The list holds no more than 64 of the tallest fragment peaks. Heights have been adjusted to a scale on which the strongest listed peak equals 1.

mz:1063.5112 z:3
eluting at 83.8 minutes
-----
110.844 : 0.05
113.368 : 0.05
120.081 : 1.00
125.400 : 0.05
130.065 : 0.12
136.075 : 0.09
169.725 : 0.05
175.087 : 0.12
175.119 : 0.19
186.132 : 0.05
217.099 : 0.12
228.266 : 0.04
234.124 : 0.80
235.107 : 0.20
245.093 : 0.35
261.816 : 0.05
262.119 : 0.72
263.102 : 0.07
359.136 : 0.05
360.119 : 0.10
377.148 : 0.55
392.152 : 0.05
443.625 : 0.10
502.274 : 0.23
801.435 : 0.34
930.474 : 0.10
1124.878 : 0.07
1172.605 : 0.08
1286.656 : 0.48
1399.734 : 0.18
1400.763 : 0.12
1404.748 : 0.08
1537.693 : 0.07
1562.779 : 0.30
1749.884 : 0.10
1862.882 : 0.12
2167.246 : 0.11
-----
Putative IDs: {"NFDFESGLTDTVNWYLNNKEWINNVR": "probable, 90%"}
PTMs: none
Chemical formula: C144H206N38O45
Error: +3.7 ppm
Intensity explained: 79%
Bond coverage: 10 of 25
Order not fixed by the main ion series: N1-F2, F4-W14, N18-K19, W21-I22, N23-V25
Ions assigned: imm F at 120.081; a2 at 234.124; b2 at 262.119; b3 at 377.148; y10 at 1286.656; b2-NH3 at 245.093; y6 at 801.435; y12 at 1562.779; y4 at 502.274; int FD-CO at 235.107; y1 at 175.119; y11 at 1399.734; y7 at 930.474; b3-NH3 at 360.119; imm Y at 136.075; y9 at 1172.605; int FD at 263.102; b3-H2O at 359.136

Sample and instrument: Proteolysis was carried out with trypsin. The instrument was Q Exactive.